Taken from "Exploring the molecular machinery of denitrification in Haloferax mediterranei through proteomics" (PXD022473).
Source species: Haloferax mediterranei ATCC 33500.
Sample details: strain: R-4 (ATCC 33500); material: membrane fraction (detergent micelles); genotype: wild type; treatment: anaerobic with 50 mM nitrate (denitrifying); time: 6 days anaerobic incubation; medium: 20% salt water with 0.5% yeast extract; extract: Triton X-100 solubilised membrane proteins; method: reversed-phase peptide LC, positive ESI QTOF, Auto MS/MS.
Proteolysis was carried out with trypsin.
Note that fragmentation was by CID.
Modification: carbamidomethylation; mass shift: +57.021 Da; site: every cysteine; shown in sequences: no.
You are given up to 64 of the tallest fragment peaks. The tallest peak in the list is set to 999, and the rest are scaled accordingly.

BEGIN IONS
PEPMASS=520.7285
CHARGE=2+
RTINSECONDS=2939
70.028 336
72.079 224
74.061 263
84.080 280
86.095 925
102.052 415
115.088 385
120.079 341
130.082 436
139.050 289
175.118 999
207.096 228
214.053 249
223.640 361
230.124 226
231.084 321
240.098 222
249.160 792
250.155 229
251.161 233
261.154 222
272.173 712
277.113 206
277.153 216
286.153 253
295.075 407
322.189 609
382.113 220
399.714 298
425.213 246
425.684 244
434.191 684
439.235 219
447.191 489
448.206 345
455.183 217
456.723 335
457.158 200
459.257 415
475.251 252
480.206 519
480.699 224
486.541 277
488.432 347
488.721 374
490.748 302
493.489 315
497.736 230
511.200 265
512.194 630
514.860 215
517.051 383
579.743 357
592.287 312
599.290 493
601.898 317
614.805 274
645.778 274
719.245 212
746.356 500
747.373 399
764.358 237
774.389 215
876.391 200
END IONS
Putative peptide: M(ox)M(ox)FNYFR
Probability correct: 0.90
Modified residues: oxidation on M1 and oxidation on M2; Molecular formula: C47H65N11O12S2; Mass error: +16.2 ppm; Intensity explained: 23%; Bonds covered: 5 of 6; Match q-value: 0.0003; Protein match: NADH dehydrogenase, subunit CD (Ubiquinone) (nuoCD, I3R386); Position in protein: 332-338; Neutral mass: 1039.442 Da; Stretches of unproven order: N4-Y5
Identified fragments:
175.118,y1
512.194,prec-NH3++
322.189,y2
746.356,y5
599.290,y4
447.191,y6++
295.075,b2
488.721,prec-CH4SO++
120.079,imm F
719.245,b5